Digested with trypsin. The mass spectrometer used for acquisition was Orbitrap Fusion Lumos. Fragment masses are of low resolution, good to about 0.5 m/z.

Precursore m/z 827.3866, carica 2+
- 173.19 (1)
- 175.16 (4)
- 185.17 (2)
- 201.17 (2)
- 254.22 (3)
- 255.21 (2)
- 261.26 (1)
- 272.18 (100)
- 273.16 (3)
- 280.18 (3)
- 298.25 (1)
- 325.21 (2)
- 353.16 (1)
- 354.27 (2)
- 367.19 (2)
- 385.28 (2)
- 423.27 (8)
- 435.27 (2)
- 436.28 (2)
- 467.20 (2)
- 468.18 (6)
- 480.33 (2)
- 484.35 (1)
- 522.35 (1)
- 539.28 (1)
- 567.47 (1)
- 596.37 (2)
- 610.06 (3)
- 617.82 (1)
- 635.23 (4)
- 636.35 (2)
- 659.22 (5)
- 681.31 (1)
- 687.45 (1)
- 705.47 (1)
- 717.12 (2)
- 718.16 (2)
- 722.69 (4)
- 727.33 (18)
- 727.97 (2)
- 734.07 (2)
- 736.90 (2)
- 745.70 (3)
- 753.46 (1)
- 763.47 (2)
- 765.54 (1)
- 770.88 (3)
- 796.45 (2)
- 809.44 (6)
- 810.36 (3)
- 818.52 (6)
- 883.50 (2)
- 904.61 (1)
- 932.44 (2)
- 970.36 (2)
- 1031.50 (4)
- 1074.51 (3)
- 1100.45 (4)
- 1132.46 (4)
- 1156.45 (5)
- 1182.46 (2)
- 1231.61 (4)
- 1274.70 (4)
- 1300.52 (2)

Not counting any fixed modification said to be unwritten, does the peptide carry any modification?
Yes: trioxidation on C13.

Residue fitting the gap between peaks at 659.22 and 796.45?
Measured gap 137.23 versus residue mass 137.06: a match to histidine (H).

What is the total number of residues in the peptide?
Length: 15 residues.

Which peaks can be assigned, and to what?
175.16	y1
272.18	y2
423.27	y3
659.22	y5
796.45	y6
970.36	y8
1156.45	y10
635.23	y11^2
727.33	y13^2
770.88	y14^2
1132.46	b11
1231.61	b12
254.22	y2-H2O
280.18	b3-H2O
367.19	b4-H2O
818.52	p-H2O^2

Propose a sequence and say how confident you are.
LSPSLGESSHHVC(+47.98)PR (confidence 90%)

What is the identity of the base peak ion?
m/z 272.18 corresponds to y2, i.e. the last 2 residues (PR), charge 1+.

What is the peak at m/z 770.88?
The identity of the m/z 770.88 peak is y14^2: the last 14 residues (SPSLGESSHHVCPR), charge 2+.